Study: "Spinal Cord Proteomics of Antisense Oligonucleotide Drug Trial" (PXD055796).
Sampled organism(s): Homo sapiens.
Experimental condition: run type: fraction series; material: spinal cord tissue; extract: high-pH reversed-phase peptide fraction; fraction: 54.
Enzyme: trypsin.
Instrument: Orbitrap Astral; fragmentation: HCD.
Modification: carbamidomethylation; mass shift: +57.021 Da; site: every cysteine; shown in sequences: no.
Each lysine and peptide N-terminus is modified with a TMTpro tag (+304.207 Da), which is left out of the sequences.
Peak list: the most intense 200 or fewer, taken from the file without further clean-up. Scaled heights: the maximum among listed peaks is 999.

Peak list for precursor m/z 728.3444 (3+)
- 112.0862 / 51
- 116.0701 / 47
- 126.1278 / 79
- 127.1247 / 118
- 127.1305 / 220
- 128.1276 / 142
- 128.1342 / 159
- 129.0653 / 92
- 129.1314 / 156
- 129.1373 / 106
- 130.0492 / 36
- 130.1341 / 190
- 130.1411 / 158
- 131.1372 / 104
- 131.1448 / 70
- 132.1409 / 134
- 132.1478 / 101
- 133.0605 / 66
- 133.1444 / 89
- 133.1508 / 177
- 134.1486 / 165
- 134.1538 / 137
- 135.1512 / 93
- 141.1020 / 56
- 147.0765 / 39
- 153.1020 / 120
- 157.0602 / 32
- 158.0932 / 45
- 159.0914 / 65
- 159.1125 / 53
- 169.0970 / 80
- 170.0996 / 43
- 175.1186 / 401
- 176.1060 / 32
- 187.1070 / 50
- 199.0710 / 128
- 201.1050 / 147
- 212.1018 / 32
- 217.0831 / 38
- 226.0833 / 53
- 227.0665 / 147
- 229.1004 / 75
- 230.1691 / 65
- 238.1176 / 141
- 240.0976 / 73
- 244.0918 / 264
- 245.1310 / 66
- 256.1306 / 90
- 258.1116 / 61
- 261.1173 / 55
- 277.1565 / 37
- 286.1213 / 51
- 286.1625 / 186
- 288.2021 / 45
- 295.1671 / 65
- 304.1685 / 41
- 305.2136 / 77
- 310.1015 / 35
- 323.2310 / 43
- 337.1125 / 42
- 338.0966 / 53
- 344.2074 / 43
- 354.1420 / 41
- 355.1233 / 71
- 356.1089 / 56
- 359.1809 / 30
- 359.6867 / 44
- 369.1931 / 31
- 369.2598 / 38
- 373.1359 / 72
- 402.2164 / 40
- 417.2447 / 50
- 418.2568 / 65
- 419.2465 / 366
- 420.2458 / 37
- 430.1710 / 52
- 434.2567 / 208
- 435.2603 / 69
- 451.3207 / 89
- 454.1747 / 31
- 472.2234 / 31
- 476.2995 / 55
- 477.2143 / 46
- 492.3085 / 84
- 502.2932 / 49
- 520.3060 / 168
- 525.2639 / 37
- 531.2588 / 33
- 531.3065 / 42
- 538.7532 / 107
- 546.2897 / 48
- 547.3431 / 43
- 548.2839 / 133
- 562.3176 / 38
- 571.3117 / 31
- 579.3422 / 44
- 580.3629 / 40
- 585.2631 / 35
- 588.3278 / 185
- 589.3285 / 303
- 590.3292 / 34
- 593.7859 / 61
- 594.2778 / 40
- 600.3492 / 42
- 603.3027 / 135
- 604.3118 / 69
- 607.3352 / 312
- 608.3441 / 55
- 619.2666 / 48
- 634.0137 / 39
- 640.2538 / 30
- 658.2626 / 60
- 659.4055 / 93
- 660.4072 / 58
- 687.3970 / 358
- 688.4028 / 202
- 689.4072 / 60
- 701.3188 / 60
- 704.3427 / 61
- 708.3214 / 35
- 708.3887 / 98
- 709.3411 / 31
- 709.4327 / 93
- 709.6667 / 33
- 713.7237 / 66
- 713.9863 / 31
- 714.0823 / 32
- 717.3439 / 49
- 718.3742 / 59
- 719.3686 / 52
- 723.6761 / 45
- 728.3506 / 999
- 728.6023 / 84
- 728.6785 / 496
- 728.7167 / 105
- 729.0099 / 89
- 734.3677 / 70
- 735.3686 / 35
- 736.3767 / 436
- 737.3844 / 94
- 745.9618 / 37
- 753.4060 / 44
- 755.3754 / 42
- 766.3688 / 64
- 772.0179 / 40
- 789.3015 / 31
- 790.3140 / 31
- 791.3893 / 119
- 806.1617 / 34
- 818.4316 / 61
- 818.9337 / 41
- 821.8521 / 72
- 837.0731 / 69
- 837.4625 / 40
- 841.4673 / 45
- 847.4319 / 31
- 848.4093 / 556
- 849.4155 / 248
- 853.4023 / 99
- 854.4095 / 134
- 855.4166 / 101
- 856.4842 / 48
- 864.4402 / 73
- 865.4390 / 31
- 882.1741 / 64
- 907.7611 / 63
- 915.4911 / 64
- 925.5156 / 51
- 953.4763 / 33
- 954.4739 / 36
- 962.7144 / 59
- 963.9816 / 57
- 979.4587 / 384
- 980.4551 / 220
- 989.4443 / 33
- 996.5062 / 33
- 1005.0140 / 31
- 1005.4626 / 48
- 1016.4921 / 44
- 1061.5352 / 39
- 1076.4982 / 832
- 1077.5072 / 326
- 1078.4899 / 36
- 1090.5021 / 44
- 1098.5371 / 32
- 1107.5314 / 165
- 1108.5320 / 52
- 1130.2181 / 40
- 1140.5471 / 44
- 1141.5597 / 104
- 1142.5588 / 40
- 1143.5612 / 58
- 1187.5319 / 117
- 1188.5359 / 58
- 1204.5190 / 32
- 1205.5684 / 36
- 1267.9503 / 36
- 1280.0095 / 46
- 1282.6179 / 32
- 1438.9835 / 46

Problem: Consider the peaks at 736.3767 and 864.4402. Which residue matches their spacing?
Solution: Here the gap is 128.0635, a match for glutamine (Q) with its residue mass of 128.0586.

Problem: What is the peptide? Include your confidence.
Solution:
1. NTSEQDQPMGGWEMIR, probability 0.99

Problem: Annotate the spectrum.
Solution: y1 (175.1186) | y2 (288.2021) | y3 (419.2465) | y4 (548.2839) | y5 (734.3677) | y6 (791.3893) | y7 (848.4093) | y9 (1076.4982) | y9^2 (538.7532) | b2 (520.3060) | b3 (607.3352) | b4 (736.3767) | b5 (864.4402) | b6 (979.4587) | b7 (1107.5314) | y1-17 (158.0932) | y3-17 (402.2164) | y4-17 (531.2588) | y5-17 (717.3439) | y10-18^2 (593.7859) | y10-17^2 (594.2778) | b2-18 (502.2932) | b3-18 (589.3285) | b4-18 (718.3742) | b7-17 (1090.5021) | b8-17 (1187.5319) | a2 (492.3085) | a3 (579.3422) | a4 (708.3887) | int. SE-18 (199.0710) | int. PM-28 (201.1050) | int. SE (217.0831) | int. PM (229.1004) | int. QD (244.0918) | int. MI (245.1310) | int. PMG (286.1213) | int. EQD-18 (355.1233) | int. EQD (373.1359) | int. GGWE (430.1710) | int. PMGGWE (658.2626) | immonium R-17 (112.0862) | immonium W (159.0914) | whole tag (305.2136) | reporter (126.1278) | reporter (127.1247) | reporter (127.1305) | reporter (128.1276) | reporter (128.1342) | reporter (129.1314) | reporter (129.1373) | reporter (130.1341) | reporter (130.1411) | reporter (131.1372) | reporter (131.1448) | reporter (132.1409) | reporter (132.1478) | reporter (133.1444) | reporter (133.1508) | reporter (134.1486) | reporter (134.1538) | reporter (135.1512) | y3 isotope (420.2458) | b3-18 isotope (590.3292) | b3 isotope (608.3441) | y5 isotope (735.3686) | b4 isotope (737.3844) | y7 isotope (849.4155) | b5 isotope (865.4390) | b6 isotope (980.4551) | y9 isotope (1077.5072) | b7 isotope (1108.5320) | b8-17 isotope (1188.5359)
Probably co-isolated: EPGVPASVSTVSYGELER (3+, m/z 727.72): y3 (417.2447) | b2 (531.3065) | y4 (546.2897) | b3 (588.3278) | b4 (687.3970) | y6 (766.3688) | y7 (853.4023) | y10 (1140.5471)